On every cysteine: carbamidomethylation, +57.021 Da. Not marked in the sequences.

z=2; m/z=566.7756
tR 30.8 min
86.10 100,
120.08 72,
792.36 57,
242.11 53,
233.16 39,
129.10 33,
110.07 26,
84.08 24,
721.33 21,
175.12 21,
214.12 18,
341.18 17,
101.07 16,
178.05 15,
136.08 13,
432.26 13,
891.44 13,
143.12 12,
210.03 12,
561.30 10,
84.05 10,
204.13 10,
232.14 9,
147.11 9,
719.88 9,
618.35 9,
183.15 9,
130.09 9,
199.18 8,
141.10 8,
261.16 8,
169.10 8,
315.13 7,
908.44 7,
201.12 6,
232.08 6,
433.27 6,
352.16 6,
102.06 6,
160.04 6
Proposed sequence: (+27.99)-NVVACESIGR
Certainty: 85%
Mods: formylation on the N-terminus
Chemical formula: C45H77N15O17S
Monoisotopic mass: 1131.5343 Da
Precursor mass error: +2.1 ppm
Matched intensity: 50%
Backbone bonds with an ion: 7 of 9
Protein match: Large ribosomal subunit protein uL18m (MRPL18, Q9H0U6)
Position in protein: 121-130
Taxon: Homo sapiens
Order not fixed by the main ion series: N1-V2, S7-I8
Fragment matches: 84.05 (Imm-E-18), 86.10 (Imm-L/I), 102.06 (Imm-E), 175.12 (y1), 201.12 (internal SI), 214.12 (a2), 232.08 (internal AC), 232.14 (y2), 242.11 (b2), 341.18 (b3), 352.16 (y6-18^2), 432.26 (y4), 561.30 (y5), 721.33 (y6), 792.36 (y7), 891.44 (y8)

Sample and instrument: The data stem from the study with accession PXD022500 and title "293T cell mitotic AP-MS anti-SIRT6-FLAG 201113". Sampled organism(s): Homo sapiens. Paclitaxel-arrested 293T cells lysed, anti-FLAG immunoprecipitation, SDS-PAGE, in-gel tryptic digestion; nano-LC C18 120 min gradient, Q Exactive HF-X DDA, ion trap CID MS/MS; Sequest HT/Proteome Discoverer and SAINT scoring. Sample details: strain: HEK293T; material: cells; treatment: paclitaxel (mitotic arrest); time: mitosis; medium: DMEM with 10% fetal bovine serum; extract: anti-FLAG immunoprecipitation, in-gel digest. enzyme=trypsin. Ions fragmented via HCD.